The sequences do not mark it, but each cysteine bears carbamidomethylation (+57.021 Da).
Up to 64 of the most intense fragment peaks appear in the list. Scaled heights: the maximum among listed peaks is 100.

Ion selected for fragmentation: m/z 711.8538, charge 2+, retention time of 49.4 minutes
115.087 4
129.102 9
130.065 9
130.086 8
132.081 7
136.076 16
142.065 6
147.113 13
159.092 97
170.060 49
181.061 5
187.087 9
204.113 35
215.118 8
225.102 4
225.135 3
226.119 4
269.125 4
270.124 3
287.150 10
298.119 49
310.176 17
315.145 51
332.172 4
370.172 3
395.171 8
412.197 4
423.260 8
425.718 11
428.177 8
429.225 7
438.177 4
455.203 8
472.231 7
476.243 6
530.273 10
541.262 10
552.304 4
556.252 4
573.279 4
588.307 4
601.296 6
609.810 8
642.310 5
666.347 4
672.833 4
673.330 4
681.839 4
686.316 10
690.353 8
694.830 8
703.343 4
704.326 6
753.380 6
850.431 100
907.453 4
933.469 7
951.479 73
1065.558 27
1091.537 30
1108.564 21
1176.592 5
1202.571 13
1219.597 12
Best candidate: WQR(cit)TPSNELYK
Confidence in the match: very strong, 99%
Molecular formula: C64H95N17O20 | Calculated monoisotopic mass: 1421.6939 Da | Precursor error: -0.6 ppm | Matched intensity: 68% | Backbone bonds with an ion: 9 of 10 | Organism: Homo sapiens | Observed mass: 1421.693 Da | Residues the ladder does not order: W1-Q2
Ion assignments: y1 (147.113); y2 (310.176); y3 (423.260); y4 (552.304); y5 (666.347); y6 (753.380); y7 (850.431); y7++ (425.718); y8 (951.479); y8++ (476.243); y9 (1108.564); b2 (315.145); b3 (472.231); b4 (573.279); y1-H2O (129.102); y1-NH3 (130.086); y8-H2O (933.469); y9-NH3 (1091.537); y10-NH3 (1219.597); y10-H2O++ (609.810); b2-NH3 (298.119); b3-NH3 (455.203); b4-NH3 (556.252); a2 (287.150); precursor-NH3++ (703.343); internal-PSNE (428.177); internal-PSNEL (541.262); internal-PSNELY (704.326); Imm-Y (136.076); Imm-W (159.092)

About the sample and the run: The analysed material came from Homo sapiens. Conditions of this sample: material: saliva; clinical group: healthy; fraction: 1. Digest: trypsin. Spectra were acquired by HCD fragmentation.